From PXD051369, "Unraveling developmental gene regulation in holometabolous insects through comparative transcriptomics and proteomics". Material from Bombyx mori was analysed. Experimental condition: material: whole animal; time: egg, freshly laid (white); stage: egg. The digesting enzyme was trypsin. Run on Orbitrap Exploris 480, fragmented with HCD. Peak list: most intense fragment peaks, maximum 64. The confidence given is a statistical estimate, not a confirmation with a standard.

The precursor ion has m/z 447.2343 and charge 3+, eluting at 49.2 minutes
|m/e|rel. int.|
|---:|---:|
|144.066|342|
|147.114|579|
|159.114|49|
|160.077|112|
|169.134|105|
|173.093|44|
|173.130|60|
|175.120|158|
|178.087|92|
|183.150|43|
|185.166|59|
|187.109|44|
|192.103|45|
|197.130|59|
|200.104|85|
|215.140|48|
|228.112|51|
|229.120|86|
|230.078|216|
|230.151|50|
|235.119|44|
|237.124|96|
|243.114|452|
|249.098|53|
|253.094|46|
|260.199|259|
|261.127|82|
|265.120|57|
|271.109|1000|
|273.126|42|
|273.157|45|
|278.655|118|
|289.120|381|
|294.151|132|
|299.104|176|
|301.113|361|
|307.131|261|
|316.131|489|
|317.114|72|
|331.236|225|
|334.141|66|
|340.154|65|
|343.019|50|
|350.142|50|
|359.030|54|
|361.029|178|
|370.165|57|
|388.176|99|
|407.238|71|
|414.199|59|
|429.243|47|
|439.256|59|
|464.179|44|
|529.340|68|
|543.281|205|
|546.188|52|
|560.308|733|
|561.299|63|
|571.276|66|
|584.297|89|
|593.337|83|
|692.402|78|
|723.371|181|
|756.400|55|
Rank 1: [+26.0157]-HHSPVYSVIM[+15.9949]K
Estimated confidence: fair, 80%
Other contenders: something else - speculative, 20%
Observed mass: 1338.681 Da
Assigned peaks:
147.114,y1
230.151,y2-64
243.114,b4(2+)
294.151,y2
370.165,b3-18
388.176,b3
407.238,y3
529.340,y5-64
584.297,b5
593.337,y5
692.402,y6-64
756.400,y6